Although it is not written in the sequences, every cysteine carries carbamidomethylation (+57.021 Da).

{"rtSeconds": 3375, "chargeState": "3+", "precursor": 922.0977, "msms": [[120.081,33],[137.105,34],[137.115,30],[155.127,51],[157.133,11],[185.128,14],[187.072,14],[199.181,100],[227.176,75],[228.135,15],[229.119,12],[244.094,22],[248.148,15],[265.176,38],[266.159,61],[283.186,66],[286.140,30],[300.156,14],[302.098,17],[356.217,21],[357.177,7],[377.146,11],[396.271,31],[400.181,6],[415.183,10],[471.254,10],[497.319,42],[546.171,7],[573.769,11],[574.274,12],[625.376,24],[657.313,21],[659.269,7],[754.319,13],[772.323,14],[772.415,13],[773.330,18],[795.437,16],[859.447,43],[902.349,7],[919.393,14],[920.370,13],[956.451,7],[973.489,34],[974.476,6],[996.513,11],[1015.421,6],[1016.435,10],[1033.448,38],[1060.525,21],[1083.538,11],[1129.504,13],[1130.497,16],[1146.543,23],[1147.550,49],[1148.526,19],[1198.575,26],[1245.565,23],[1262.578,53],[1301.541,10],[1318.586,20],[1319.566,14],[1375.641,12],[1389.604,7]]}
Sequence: LLEDGEDFNLGDALDSSNSM(+15.99)QTIQK(+8.01)
Posterior probability: 0.99
Alternatives: none found
Mods: oxidation on M20 and a heavy SILAC label on K25 | Chemical formula: C108[13C]6H182N28[15N]2O47S | Calculated monoisotopic mass: 2763.2636 Da | Precursor error: +2.8 ppm | Intensity explained: 86% | Protein match: Keratin, type I cytoskeletal 18 (KRT18, P05783) | Position in protein: 383-407 | Neutral mass: 2763.271 Da
Fragment annotation: 120.081 immonium F | 137.115 y1-H2O | 155.127 y1 | 157.133 int AL-CO | 185.128 int AL | 187.072 int GE | 199.181 a2 | 227.176 b2 | 228.135 int NL | 229.119 int LD | 244.094 int GDA | 265.176 y2-H2O | 266.159 y2-NH3 | 283.186 y2 | 286.140 int LGD | 300.156 int DAL | 302.098 int EDG | 356.217 b3 | 357.177 int LGDA | 377.146 int DFN | 396.271 y3 | 400.181 int NLGD | 415.183 int LEDG | 471.254 b4 | 497.319 y4 | 574.274 y10 2+ | 625.376 y5 | 657.313 b6 | 754.319 b7-H2O | 772.323 b7 | 772.415 y6 | 859.447 y7 | 919.393 b8 | 956.451 y8-NH3 | 973.489 y8 | 1015.421 b9-H2O | 1016.435 b9-NH3 | 1033.448 b9 | 1060.525 y9 | 1129.504 b10-NH3 | 1146.543 b10 | 1147.550 y10 | 1198.575 y11-CH4SO | 1245.565 y11-NH3 | 1262.578 y11 | 1301.541 b12-NH3 | 1318.586 b12 | 1375.641 y12 | 1389.604 b13

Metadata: Experimental condition: organism: Homo sapiens; hepatitis C virus; strain: Huh7.5; material: cell lysate streptavidin pull-down; extract: biotinylated proteins, streptavidin enrichment, in-gel trypsin digest. The protease here was trypsin. Data were collected with HCD fragmentation on Q Exactive.